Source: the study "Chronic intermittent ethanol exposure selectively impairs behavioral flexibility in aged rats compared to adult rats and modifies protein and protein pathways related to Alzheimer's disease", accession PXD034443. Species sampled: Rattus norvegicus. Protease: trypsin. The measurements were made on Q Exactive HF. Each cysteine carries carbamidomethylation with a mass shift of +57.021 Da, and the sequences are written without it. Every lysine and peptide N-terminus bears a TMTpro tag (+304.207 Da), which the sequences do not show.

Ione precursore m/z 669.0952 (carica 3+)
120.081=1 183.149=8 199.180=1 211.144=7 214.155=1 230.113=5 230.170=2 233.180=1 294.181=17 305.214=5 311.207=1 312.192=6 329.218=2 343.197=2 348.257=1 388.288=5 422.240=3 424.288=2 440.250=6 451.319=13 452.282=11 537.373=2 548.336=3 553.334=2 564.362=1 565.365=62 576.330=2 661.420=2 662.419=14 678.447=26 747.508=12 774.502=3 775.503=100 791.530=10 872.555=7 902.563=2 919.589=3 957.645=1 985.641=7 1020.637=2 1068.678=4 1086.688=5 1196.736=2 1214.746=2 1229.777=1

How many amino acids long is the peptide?
12 residues.

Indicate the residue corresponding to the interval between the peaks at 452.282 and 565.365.
The step is 113.083; leucine or isoleucine (L/I) has residue mass 113.084 and matches it.

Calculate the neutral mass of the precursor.
2004.264 Da, the result of (m/z minus 1.00728) times 3.

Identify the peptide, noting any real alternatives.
{"FLPLPLTQLLNK": 0.99}

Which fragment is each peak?
120.08 is imm. F, 183.15 is int(LP-CO), 211.14 is int(LP), 230.11 is int(TQ), 294.18 is int(PLT-H2O), 305.21 is intact tag, 312.19 is int(PLT), 343.20 is int(LTQ), 424.29 is a1, 440.25 is int(PLTQ), 451.32 is y1, 452.28 is b1, 537.37 is a2, 548.34 is y2-NH3, 553.33 is int(PLTQL), 565.37 is b2, 661.42 is y3-NH3, 662.42 is b3, 678.45 is y3, 747.51 is a4, 774.50 is y4-NH3, 775.50 is b4, 791.53 is y4, 872.56 is b5, 902.56 is y5-NH3, 919.59 is y5, 957.65 is a6, 985.64 is b6, 1020.64 is y6, 1068.68 is b7-H2O, 1086.69 is b7, 1196.74 is b8-H2O, 1214.75 is b8

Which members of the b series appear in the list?
b1, b2, b3, b4, b5, b6, b7 and b8.

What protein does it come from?
All-trans-retinol 13,14-reductase (Retsat, Q8VHE9), residues 212 to 223.

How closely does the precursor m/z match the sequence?
From the calculated m/z, 669.0950, an error of +0.3 ppm follows.

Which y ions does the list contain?
y1, y3, y4, y5 and y6.